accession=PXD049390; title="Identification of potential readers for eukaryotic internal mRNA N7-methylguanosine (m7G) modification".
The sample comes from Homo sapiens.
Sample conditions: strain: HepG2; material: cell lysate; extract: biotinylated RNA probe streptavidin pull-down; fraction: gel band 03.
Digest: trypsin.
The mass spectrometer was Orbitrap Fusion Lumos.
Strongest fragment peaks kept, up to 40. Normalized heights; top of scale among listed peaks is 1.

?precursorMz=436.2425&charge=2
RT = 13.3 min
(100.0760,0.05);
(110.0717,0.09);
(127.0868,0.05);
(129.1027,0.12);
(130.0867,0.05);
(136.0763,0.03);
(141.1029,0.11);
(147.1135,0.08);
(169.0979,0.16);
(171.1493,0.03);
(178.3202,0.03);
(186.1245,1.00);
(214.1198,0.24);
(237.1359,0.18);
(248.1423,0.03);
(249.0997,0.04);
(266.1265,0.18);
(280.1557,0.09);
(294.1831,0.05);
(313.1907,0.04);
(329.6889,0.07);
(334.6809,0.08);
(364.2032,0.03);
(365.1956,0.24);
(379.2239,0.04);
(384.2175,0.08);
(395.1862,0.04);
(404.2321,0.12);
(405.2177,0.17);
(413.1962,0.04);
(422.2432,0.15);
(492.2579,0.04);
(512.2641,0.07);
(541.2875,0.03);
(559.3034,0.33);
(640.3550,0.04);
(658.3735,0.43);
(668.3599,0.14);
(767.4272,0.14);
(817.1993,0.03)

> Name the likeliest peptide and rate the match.
NVVHQFK, probability 0.99

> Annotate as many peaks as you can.
- 147.11: y1
- 294.18: y2
- 422.24: y3
- 559.30: y4
- 280.16: y4 2+
- 658.37: y5
- 329.69: y5 2+
- 379.22: y6 2+
- 214.12: b2
- 313.19: b3
- 129.10: y1-H2O
- 130.09: y1-NH3
- 404.23: y3-H2O
- 405.22: y3-NH3
- 186.12: a2
- 237.14: int. VH
- 266.13: int. HQ
- 365.20: int. VHQ
- 413.20: int. HQF
- 512.26: int. VHQF
- 110.07: immonium H

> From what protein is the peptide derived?
Lysine-specific demethylase RSBN1L (RSBN1L, Q6PCB5), residues 670 to 676.

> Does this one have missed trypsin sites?
No missed cleavages.